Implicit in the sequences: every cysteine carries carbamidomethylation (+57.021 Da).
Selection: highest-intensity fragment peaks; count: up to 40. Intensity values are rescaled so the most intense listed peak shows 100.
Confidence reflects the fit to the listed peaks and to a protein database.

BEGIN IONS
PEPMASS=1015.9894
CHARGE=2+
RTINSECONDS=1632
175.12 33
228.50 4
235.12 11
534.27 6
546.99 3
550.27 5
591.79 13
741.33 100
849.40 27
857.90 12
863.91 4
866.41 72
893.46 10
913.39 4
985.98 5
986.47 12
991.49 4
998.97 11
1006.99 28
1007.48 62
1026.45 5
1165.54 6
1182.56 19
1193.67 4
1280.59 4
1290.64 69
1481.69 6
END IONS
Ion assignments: y1 175.12; y6 741.33; y8 913.39; y9 1026.45; y10 1182.56; y10^2 591.79; y15^2 866.41; b5 534.27; b8 849.40; b12 1290.64; y10-NH3 1165.54; y11-NH3 1280.59; y15-NH3^2 857.90; prec-H2O^2 1006.99; prec-NH3^2 1007.48; internal PH 235.12
Putative IDs:
#1 LGEPHSIDRLGDASYNMR (prob. 90%)
Mods: none
Molecular formula: C85H135N27O29S
Calculated monoisotopic mass: 2029.9640 Da
Error: +0.1 ppm
Explained intensity: 87%
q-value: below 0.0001
Protein: Soluble lytic murein transglycosylase SdpA (sdpA, A0A0H3C7P1)
Species: Caulobacter vibrioides
Observed mass: 2029.964 Da
Stretches of unproven order: L1-E3, P4-H5, S6-D8, G11-D12, A13-M17

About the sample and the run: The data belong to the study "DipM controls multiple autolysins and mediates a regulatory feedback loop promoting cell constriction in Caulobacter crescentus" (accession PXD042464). The sample material stems from Caulobacter vibrioides. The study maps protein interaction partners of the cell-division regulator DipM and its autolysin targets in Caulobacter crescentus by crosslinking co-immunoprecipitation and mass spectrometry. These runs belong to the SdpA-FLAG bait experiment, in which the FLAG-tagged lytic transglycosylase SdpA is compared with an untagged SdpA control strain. The sample: strain: NA1000 derivative; material: cells; extract: anti-FLAG co-immunoprecipitation after formaldehyde crosslinking. Proteins were digested with trypsin. The mass spectrometer used was Q Exactive Plus, with HCD as the fragmentation method.